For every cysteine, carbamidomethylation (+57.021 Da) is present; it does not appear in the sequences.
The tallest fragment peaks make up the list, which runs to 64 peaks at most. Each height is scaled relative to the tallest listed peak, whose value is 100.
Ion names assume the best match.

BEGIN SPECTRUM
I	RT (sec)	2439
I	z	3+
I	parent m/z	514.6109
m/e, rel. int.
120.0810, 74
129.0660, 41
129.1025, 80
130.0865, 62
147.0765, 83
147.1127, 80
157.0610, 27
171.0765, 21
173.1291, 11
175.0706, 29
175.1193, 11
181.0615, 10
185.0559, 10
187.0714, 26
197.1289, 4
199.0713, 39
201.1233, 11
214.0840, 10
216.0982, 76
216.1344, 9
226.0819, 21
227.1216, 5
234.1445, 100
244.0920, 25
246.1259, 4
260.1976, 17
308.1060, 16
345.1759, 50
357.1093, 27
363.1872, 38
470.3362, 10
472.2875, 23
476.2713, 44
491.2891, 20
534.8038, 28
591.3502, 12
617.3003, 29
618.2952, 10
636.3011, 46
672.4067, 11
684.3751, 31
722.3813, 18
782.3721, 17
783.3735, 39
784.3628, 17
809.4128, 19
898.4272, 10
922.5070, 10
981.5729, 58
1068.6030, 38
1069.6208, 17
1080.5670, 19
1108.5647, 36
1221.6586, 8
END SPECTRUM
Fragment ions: {"147.1127": "y1", "260.1976": "y2", "470.3362": "y4", "981.5729": "y8", "491.2891": "y8(2+)", "1068.6030": "y9", "534.8038": "y9(2+)", "591.3502": "y10(2+)", "684.3751": "y12(2+)", "175.0706": "b2", "129.1025": "y1-H2O", "130.0865": "y1-NH3", "157.0610": "b2-H2O", "214.0840": "b3-H2O", "147.0765": "a2", "722.3813": "internal PEREPL"}
Possible identities:
1. SSGEISPEREPLIK: 99%
Chemical formula: C66H112N18O24
Error: +0.8 ppm
Bond coverage: 7 of 13
Neutral mass: 1540.811 Da
Order taken from the database: G3-E4, P7-E10, P11-L12
Apparently also in the isolation window: NEFCLESK (2+, m/z 513.73): y2 234.1445, b2 244.0920, y3 363.1872, y4 476.2713, y5 636.3011, y6 783.3735

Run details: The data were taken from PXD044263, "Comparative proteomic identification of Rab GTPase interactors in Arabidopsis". In terms of species, the sample is from Arabidopsis thaliana. The sample: strain: Col-0; material: roots; treatment: naphthyl acetic acid; dose: 5 µM; time: 3 days after treatment (17 days growth); medium: 0.3x Murashige and Skoog, 1% sucrose, liquid; extract: anti-GFP co-immunoprecipitation of crosslinked microsomes. Protease for the digest: trypsin. Spectra from Q Exactive.